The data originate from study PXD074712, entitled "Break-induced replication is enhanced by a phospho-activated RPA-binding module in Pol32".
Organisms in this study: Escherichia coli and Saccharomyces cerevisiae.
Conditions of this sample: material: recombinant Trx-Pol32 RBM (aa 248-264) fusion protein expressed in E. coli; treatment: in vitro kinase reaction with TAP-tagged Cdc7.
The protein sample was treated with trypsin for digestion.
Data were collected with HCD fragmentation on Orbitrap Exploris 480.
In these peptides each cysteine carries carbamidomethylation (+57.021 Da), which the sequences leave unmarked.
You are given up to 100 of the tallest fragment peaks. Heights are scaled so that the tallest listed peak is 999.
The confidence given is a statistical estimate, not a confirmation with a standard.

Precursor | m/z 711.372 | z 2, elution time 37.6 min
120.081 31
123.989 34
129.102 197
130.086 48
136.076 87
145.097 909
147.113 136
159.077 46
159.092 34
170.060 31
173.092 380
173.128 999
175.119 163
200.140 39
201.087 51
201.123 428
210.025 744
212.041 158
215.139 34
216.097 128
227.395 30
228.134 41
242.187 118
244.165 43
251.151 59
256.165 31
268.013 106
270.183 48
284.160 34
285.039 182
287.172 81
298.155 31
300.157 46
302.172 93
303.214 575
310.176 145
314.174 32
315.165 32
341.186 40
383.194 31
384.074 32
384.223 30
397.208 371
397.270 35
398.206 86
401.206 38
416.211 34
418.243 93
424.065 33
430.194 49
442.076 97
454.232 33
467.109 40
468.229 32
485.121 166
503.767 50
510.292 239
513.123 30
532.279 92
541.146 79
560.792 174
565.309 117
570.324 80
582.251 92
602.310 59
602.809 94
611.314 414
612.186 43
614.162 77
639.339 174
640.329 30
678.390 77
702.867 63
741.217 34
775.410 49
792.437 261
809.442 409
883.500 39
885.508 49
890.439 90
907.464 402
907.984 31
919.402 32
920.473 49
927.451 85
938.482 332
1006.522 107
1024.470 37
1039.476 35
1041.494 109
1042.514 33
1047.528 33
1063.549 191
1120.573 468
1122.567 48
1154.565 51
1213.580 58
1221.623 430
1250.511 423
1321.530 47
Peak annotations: 175.119 is y1; 303.214 is y2; 418.243 is y3; 565.309 is y4; 678.390 is y5; 792.437 is y6; 907.464 is y7; 454.232 is y7++; 1006.522 is y8; 503.767 is y8++; 1063.549 is y9; 532.279 is y9++; 1120.573 is y10; 560.792 is y10++; 1221.623 is y11; 611.314 is y11++; 201.123 is b2; 302.172 is b3; 416.211 is b5; 775.410 is y6-NH3; 890.439 is y7-NH3; 602.310 is y11-H2O++; 602.809 is y11-NH3++; 284.160 is b3-H2O; 341.186 is b4-H2O; 398.206 is b5-H2O; 173.128 is a2; 702.867 is p-NH3++; 159.077 is int(TG); 200.140 is int(NL-CO); 215.139 is int(LT); 216.097 is int(TGG); 228.134 is int(NL); 315.165 is int(TGGV); 120.081 is imm. F
Likeliest peptide: SLTGGVDNLFDKR, probability 0.99
Modifications: none
Monoisotopic mass: 1420.7310 Da
Explained intensity: 45%
Cleavages seen: 11 of 12
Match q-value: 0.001
Source protein: Ferrienterobactin receptor (fepA, P05825)
Position in protein: 692-704
Observed mass: 1420.729 Da
Termini: one end was not made by the enzyme
Order taken from the database: S1-L2